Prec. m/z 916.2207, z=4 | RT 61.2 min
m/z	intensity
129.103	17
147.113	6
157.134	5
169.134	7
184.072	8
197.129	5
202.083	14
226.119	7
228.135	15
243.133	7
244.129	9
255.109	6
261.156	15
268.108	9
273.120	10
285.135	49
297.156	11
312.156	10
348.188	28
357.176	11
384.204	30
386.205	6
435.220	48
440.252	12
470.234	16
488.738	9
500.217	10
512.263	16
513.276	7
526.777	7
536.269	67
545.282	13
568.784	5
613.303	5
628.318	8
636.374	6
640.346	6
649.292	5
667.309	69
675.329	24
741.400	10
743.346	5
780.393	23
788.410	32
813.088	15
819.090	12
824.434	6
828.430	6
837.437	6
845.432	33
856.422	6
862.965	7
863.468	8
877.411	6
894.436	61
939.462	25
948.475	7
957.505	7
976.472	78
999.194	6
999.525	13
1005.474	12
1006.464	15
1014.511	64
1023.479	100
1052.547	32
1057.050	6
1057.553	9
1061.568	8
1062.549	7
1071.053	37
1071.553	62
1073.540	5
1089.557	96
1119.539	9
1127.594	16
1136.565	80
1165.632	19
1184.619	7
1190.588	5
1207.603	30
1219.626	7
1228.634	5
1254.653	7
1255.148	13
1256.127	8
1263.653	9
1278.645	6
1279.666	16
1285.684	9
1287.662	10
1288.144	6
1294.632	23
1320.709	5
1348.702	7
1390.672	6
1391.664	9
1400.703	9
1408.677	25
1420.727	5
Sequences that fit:
* FHVQYLGMLPVDKPVGMDILNSAIENLMTSSNK	99%
Modified residues: none | Chemical formula: C162H261N41O49S3 | Explained intensity: 82% | Backbone bonds with an ion: 26 of 32 | Species: Homo sapiens | Measured neutral mass: 3660.854 Da
Ions assigned:
147.113  y1
261.156  y2
348.188  y3
435.220  y4
536.269  y5
667.309  y6
780.393  y7
894.436  y8
1023.479  y9
1136.565  y10
568.784  y10++
1207.603  y11
1294.632  y12
1408.677  y13
285.135  b2
384.204  b3
512.263  b4
675.329  b5
788.410  b6
845.432  b7
976.472  b8
488.738  b8++
1089.557  b9
545.282  b9++
1285.684  b11
1400.703  b12
862.965  b15++
1014.511  b18++
1071.053  b19++
1127.594  b20++
1184.619  b21++
819.090  b22+++
1263.653  b23++
999.194  b27+++
129.103  y1-H2O
244.129  y2-NH3
649.292  y6-H2O
877.411  y8-NH3
1005.474  y9-H2O
1119.539  y10-NH3
1390.672  y13-H2O
1278.645  y24-NH3++
1071.553  b9-H2O
948.475  b17-NH3++
1219.626  b22-NH3++
1254.653  b23-H2O++
1255.148  b23-NH3++
1061.568  a9
169.134  int PV-CO
184.072  int NS-H2O
197.129  int PV
202.083  int NS
228.135  int VQ
243.133  int IE
255.109  int NSA-H2O
273.120  int NSA
312.156  int PVD
357.176  int IEN
386.205  int LNSA
440.252  int PVDK
500.217  int PVGMD
613.303  int PVGMDI
636.374  int PVDKPV
863.468  b15++ isotope
999.525  b27+++ isotope
1391.664  y13-H2O isotope

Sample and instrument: The sample originates from Homo sapiens. Cleavage enzyme: trypsin. Fragmentation technique: HCD.